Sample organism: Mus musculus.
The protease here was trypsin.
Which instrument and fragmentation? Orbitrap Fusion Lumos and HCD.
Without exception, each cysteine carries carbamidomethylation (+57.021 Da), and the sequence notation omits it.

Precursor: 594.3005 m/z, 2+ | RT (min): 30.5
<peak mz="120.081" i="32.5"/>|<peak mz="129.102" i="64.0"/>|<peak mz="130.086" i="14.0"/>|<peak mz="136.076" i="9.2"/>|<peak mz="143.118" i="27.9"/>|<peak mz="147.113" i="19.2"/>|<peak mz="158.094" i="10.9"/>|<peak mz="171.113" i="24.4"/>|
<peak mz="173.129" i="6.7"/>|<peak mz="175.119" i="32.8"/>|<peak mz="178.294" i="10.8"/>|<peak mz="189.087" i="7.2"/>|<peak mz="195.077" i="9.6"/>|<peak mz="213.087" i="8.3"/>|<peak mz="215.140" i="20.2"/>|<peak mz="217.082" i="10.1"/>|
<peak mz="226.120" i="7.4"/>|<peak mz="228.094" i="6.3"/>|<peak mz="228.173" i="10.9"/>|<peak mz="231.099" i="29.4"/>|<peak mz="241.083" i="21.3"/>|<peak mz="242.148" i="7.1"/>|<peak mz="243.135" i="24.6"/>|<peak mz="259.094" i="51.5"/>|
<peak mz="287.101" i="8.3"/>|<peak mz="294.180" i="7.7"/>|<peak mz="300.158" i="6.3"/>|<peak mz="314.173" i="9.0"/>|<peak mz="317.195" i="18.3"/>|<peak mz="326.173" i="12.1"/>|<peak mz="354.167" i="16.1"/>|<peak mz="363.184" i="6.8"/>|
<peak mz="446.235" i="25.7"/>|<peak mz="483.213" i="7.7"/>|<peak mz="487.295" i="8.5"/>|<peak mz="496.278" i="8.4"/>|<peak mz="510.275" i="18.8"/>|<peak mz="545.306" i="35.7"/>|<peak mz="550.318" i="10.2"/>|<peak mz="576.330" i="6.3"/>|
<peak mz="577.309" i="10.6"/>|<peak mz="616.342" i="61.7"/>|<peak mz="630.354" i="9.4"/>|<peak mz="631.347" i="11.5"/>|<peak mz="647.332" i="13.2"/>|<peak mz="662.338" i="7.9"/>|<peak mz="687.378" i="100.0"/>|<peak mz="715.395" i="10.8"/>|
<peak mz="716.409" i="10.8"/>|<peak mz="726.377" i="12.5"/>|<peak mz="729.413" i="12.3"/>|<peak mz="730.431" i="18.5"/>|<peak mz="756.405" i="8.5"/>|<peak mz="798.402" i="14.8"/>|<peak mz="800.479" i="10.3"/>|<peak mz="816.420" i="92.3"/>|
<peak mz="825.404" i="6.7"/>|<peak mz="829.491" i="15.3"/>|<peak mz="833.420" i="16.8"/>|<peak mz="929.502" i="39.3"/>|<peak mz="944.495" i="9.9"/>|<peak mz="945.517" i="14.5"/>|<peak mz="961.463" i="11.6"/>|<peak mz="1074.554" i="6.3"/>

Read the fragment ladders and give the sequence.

The precursor is at m/z 594.3005, its charge is 2+, and its neutral mass is 1186.586 Da.

y ladder, starting at 19.018 for water plus a proton, read from the C-terminus:
y1 175.119: +156.101 = R
y3 317.195: +142.076 = maybe A + A
y4 446.235: +129.040 = E
y5 545.306: +99.071 = V
y6 616.342: +71.036 = A
y7 687.378: +71.036 = A
y8 816.420: +129.042 = E
y9 929.502: +113.082 = L/I
Interval from the last y ion to the full peptide (MH+): 258.09 = maybe E + E

These steps get as far as [258.09 Da]LEAAVE[142.076 Da]R, leaving the gaps open. L = Leu or Ile.

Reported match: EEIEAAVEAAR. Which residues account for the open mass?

- EE: calculated 258.085, observed 258.09
- AA: calculated 142.074, observed 142.076
Calculated mass 1186.583 Da; observed 1186.586 Da.

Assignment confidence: 0.99
Assigned peaks: int AV-CO 143.12, y1-NH3 158.09, int AV 171.11, y1 175.12, int EI-CO 215.14, a2 231.10, b2-H2O 241.08, int AAV 242.15, int EI 243.14, b2 259.09, y6-NH3++ 300.16, int IEA 314.17, y3 317.20, b3-H2O 354.17, y4 446.24, b4-H2O 483.21, y5 545.31, y6 616.34, y7 687.38, y8-H2O 798.40, y8 816.42, y9 929.50